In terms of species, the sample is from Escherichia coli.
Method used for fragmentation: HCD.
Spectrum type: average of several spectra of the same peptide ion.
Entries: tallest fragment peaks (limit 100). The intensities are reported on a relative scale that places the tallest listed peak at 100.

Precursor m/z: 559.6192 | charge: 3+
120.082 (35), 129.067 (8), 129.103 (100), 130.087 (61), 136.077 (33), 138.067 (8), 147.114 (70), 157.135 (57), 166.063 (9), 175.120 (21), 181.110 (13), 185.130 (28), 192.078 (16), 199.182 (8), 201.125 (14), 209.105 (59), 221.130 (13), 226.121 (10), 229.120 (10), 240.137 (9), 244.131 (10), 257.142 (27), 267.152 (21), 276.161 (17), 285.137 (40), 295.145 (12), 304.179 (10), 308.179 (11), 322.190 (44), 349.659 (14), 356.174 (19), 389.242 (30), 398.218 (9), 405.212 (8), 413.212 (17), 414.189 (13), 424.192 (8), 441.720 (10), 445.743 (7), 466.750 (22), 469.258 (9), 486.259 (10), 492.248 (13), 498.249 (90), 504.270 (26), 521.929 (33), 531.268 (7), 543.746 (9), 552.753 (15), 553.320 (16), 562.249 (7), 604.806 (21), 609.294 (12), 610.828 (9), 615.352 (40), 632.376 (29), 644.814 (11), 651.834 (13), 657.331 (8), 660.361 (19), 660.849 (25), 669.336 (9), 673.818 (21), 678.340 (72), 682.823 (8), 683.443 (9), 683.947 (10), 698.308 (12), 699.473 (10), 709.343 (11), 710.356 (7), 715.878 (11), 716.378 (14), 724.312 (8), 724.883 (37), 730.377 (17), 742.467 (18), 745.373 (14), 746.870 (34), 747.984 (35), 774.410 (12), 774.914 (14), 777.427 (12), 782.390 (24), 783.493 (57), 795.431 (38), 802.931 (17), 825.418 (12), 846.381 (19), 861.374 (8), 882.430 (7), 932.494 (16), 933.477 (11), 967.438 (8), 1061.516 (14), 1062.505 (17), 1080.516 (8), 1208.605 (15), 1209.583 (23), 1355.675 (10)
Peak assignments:
120.082 → Imm-F
129.103 → y1-H2O
130.087 → y1-NH3
136.077 → Imm-Y
147.114 → y1
157.135 → a2
181.110 → int AH-CO
185.130 → b2
201.125 → int DL-CO
209.105 → int AH
229.120 → int DL
244.131 → int KD
257.142 → int HF-CO
267.152 → int FF-CO
285.137 → int HF
295.145 → int FF
304.179 → b3-H2O
322.190 → b3
356.174 → int AHF
389.242 → y3
398.218 → y6++
424.192 → int FFE
441.720 → b7++
466.750 → y7++
469.258 → b4
486.259 → y4-H2O
498.249 → y11+++
504.270 → y4
521.929 → y12+++
531.268 → y8++
604.806 → y9++
644.814 → b10++
669.336 → y10-H2O++
678.340 → y10++
745.373 → b6
746.870 → y11++
777.427 → y6-H2O
782.390 → y12++
795.431 → y6
882.430 → b7
932.494 → y7
1208.605 → y9
1355.675 → y10
Rank 1: IAHFFEHYKDLEK (confidence 99%)
PTMs: none
Formula: C80H113N19O21
Monoisotopic mass: 1675.8358 Da
Matched intensity: 58%
Backbone bonds with an ion: 10 of 12
Source protein: Inorganic pyrophosphatase (ppa, P0A7A9)
Location: 135-147
Species: Escherichia coli